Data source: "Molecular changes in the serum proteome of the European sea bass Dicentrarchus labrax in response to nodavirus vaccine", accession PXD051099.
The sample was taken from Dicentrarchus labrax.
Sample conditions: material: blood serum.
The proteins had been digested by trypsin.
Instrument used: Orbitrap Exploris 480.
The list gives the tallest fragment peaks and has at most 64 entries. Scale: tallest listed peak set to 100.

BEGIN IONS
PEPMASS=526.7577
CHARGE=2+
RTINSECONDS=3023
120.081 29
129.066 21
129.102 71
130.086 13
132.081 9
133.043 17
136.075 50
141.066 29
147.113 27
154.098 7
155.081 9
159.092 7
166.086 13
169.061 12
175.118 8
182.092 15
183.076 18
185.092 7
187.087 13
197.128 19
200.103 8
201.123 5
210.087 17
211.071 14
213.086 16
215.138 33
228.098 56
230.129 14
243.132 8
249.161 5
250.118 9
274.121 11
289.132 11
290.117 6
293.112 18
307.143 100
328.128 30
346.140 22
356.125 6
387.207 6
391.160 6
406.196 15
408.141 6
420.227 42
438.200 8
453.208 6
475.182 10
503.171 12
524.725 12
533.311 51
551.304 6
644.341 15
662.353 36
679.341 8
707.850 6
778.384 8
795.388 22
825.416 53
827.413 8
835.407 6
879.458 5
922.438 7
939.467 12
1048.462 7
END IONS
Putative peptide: (+42.01)-ANYELLC(+57.02)K (prob. 0.80); else none of these (prob. 0.20)
Precursor neutral mass: 1051.501 Da
Fragment assignments:
129.10 y1-H2O
130.09 y1-NH3
133.04 immonium C(cam)
136.08 immonium Y
147.11 y1
200.10 a2
210.09 b2-H2O
211.07 b2-NH3
215.14 int(EL-CO)
228.10 b2
243.13 int(EL)
274.12 int(LC(+57.02))
289.13 y2-H2O
290.12 y2-NH3
293.11 int(YE)
307.14 y2
387.21 int(LLC(+57.02))
391.16 b3
406.20 int(YEL)
420.23 y3
503.17 b4-NH3
533.31 y4
644.34 y5-H2O
662.35 y5
825.42 y6
922.44 y7-NH3
939.47 y7